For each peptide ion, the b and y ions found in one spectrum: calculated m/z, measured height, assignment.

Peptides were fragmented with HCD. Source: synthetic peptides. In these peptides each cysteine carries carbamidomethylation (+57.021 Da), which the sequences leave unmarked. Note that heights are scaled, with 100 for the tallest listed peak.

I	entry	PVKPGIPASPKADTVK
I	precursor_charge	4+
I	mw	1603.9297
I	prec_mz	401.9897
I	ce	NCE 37
* add_peak(147.113, 100) [y1]
* add_peak(197.128, 32) [b2]
* add_peak(246.181, 15) [y2]
* add_peak(296.694, 8) [b6^2]
* add_peak(325.223, 15) [b3]
* add_peak(338.526, 20) [y10^3]
* add_peak(347.229, 33) [y3]
* add_peak(379.724, 43) [y7^2]
* add_peak(423.240, 18) [y8^2]
* add_peak(458.759, 9) [y9^2]
* add_peak(462.256, 24) [y4]
* add_peak(479.298, 17) [b5]
* add_peak(507.285, 28) [y10^2]
* add_peak(533.293, 45) [y5]
* add_peak(592.382, 16) [b6]
* add_peak(661.388, 28) [y6]
* add_peak(758.441, 45) [y7]
* add_peak(845.473, 35) [y8]
* add_peak(916.510, 16) [y9]
* add_peak(1013.563, 8) [y10]
END

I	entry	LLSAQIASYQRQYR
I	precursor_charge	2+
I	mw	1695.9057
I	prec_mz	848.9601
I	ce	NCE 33
* add_peak(175.119, 100) [y1]
* add_peak(227.175, 68) [b2]
* add_peak(314.207, 43) [b3]
* add_peak(338.182, 14) [y2]
* add_peak(385.245, 9) [b4]
* add_peak(466.241, 29) [y3]
* add_peak(500.752, 9) [y7^2]
* add_peak(513.303, 48) [b5]
* add_peak(536.270, 11) [y8^2]
* add_peak(592.812, 10) [y9^2]
* add_peak(622.342, 8) [y4]
* add_peak(626.387, 9) [b6]
* add_peak(656.841, 14) [y10^2]
* add_peak(692.360, 25) [y11^2]
* add_peak(735.876, 62) [y12^2]
* add_peak(792.418, 37) [y13^2]
* add_peak(913.464, 8) [y6]
* add_peak(1000.496, 9) [y7]
* add_peak(1071.533, 27) [y8]
* add_peak(1184.617, 9) [y9]
* add_peak(1231.679, 12) [b11]
* add_peak(1359.738, 9) [b12]
* add_peak(1470.745, 9) [y12]
* add_peak(1522.801, 22) [b13]
END

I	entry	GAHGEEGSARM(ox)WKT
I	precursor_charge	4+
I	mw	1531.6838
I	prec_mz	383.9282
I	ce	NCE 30
* add_peak(120.066, 69) [y1]
* add_peak(129.066, 21) [b2]
* add_peak(133.566, 6) [b3^2]
* add_peak(226.598, 13) [b5^2]
* add_peak(248.160, 35) [y2]
* add_peak(266.125, 79) [b3]
* add_peak(299.153, 14) [y7^3]
* add_peak(323.146, 71) [b4]
* add_peak(369.192, 10) [y5^2]
* add_peak(404.710, 50) [y6^2]
* add_peak(429.184, 5) [b12^3]
* add_peak(434.240, 7) [y3]
* add_peak(448.226, 53) [y7^2]
* add_peak(452.189, 100) [b5]
* add_peak(468.882, 10) [y12^3]
* add_peak(476.737, 98) [y8^2]
* add_peak(581.231, 10) [b6]
* add_peak(634.290, 11) [y11^2]
END

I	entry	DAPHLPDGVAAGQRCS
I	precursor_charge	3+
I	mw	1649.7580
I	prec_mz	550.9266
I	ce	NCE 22
* add_peak(106.050, 1) [y1]
* add_peak(187.071, 3) [b2]
* add_peak(266.081, 2) [y2]
* add_peak(275.624, 2) [y4^2]
* add_peak(304.134, 9) [y5^2]
* add_peak(339.653, 21) [y6^2]
* add_peak(375.172, 31) [y7^2]
* add_peak(402.188, 5) [b8^2]
* add_peak(421.183, 1) [b4]
* add_peak(422.182, 7) [y3]
* add_peak(424.706, 1) [y8^2]
* add_peak(451.722, 33) [b9^2]
* add_peak(487.241, 47) [b10^2]
* add_peak(522.759, 10) [b11^2]
* add_peak(534.267, 13) [b5]
* add_peak(550.240, 15) [y4]
* add_peak(551.270, 12) [b12^2]
* add_peak(559.256, 1) [y11^2]
* add_peak(607.262, 100) [y5]
* add_peak(615.798, 1) [y12^2]
* add_peak(631.320, 1) [b6]
* add_peak(678.299, 61) [y6]
* add_peak(684.328, 1) [y13^2]
* add_peak(693.350, 5) [b14^2]
* add_peak(732.854, 3) [y14^2]
* add_peak(746.347, 3) [b7]
* add_peak(749.336, 46) [y7]
* add_peak(773.365, 4) [b15^2]
* add_peak(803.368, 29) [b8]
* add_peak(848.404, 1) [y8]
* add_peak(902.437, 44) [b9]
* add_peak(905.426, 1) [y9]
* add_peak(973.474, 17) [b10]
* add_peak(1044.511, 2) [b11]
* add_peak(1101.532, 1) [b12]
END

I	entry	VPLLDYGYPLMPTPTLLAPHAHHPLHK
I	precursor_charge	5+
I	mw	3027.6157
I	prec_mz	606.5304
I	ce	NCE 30
* add_peak(147.113, 4) [y1]
* add_peak(197.128, 3) [b2]
* add_peak(284.172, 14) [y2]
* add_peak(358.530, 3) [y9^3]
* add_peak(488.765, 4) [y8^2]
* add_peak(494.309, 24) [y4]
* add_peak(523.632, 71) [y14^3]
* add_peak(537.291, 46) [y9^2]
* add_peak(572.810, 25) [y10^2]
* add_peak(589.665, 13) [y16^3]
* add_peak(629.352, 38) [y11^2]
* add_peak(631.367, 11) [y5]
* add_peak(633.345, 9) [y17^3]
* add_peak(685.894, 32) [y12^2]
* add_peak(701.387, 2) [b6]
* add_peak(703.391, 4) [y19^3]
* add_peak(736.418, 28) [y13^2]
* add_peak(758.408, 47) [b7]
* add_peak(768.426, 12) [y6]
* add_peak(784.944, 100) [y14^2]
* add_peak(835.468, 13) [y15^2]
* add_peak(839.464, 12) [y7]
* add_peak(883.994, 27) [y16^2]
* add_peak(921.472, 74) [b8]
* add_peak(949.515, 9) [y17^2]
* add_peak(1073.575, 18) [y9]
* add_peak(1131.609, 25) [b10]
* add_peak(1144.612, 3) [y10]
* add_peak(1262.649, 3) [b11]
END

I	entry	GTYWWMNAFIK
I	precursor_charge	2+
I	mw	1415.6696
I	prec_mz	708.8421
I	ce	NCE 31
* add_peak(147.113, 11) [y1]
* add_peak(159.076, 4) [b2]
* add_peak(260.197, 8) [y2]
* add_peak(407.265, 11) [y3]
* add_peak(455.236, 1) [y7^2]
* add_peak(478.302, 8) [y4]
* add_peak(508.219, 10) [b4]
* add_peak(548.276, 3) [y8^2]
* add_peak(592.345, 21) [y5]
* add_peak(629.807, 1) [y9^2]
* add_peak(694.298, 2) [b5]
* add_peak(723.386, 52) [y6]
* add_peak(825.339, 1) [b6]
* add_peak(909.465, 100) [y7]
* add_peak(1010.419, 1) [b8]
* add_peak(1095.544, 39) [y8]
* add_peak(1258.608, 6) [y9]
* add_peak(1270.571, 1) [b10]
END